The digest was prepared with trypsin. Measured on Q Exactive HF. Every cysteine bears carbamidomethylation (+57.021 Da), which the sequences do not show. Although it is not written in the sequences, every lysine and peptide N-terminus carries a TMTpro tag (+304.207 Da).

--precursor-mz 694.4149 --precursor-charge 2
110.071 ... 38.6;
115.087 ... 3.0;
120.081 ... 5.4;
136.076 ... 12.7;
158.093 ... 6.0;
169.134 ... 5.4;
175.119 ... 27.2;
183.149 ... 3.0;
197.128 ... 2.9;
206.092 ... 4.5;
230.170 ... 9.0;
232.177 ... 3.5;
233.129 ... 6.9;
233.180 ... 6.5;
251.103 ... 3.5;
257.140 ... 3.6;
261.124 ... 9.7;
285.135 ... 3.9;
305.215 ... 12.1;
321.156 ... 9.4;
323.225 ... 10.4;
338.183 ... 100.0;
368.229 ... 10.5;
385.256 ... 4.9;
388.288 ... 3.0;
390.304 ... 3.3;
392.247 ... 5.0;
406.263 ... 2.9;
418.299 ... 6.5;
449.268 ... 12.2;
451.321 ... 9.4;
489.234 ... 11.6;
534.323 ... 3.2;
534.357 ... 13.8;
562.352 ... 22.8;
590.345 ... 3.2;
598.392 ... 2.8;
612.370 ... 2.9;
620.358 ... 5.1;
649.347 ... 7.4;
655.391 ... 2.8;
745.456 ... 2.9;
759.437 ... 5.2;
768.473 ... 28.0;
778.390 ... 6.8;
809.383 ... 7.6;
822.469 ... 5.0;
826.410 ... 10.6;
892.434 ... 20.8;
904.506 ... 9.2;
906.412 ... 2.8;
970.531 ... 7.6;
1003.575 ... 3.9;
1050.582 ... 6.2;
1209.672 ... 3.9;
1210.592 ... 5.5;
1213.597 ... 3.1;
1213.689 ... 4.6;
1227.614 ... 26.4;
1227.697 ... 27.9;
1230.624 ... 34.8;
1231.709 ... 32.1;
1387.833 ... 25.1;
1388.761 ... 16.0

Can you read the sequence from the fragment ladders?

Charge 2+ and m/z 694.4149 put the neutral mass of the precursor at 1386.815 Da.

The y series is read from the C-terminus and starts from water plus a proton (19.018):
y1 175.119: +156.101 = R
y3 385.256: +210.137 = a mass that would fit L/I + P
y? 655.391: +270.135 = a mass that would fit N + R
y? 768.473: +113.082 = L/I
y? 970.531: +202.058 = a mass that would fit A + M, or D + S
Taking the last y ion from MH+ leaves 417.29 = L/I with the terminal +304.21

The b ions, taken from the N-terminus, build up from a proton (1.007):
b1 418.299: +417.292 = L/I with the terminal +304.21
b3 620.358: +202.059 = a mass that would fit A + M, or D + S
b? 904.506: +284.148 = a mass that would fit Q + R
b? 1003.575: +99.069 = V
From the last b ion up to MH+ less water: 366.24 = a stretch of undetermined residues

b 904.506 plus y 655.391 differs from the neutral mass plus two protons by 171.07 = a mass that would fit G + N

Sequence with mass gaps: L[202.059]L[171.07]V[210.137]R. L stands for leucine or isoleucine, which have the same mass.

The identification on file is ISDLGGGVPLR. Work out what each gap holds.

SD weighs 202.059, for the gap of 202.059.
GGG weighs 171.064, for the gap of 171.07.
PL weighs 210.137, for the gap of 210.137.
The whole peptide comes to 1386.816 Da, against 1386.815 measured.

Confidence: 99%
Matched peaks: 158.093 [y1-NH3] | 175.119 [y1] | 305.215 [cleaved tag] | 368.229 [y3-NH3] | 385.256 [y3] | 390.304 [a1] | 418.299 [b1] | 620.358 [b3] | 655.391 [y7] | 768.473 [y8] | 904.506 [b7] | 970.531 [y10] | 1003.575 [b8] | 1387.833 [parent]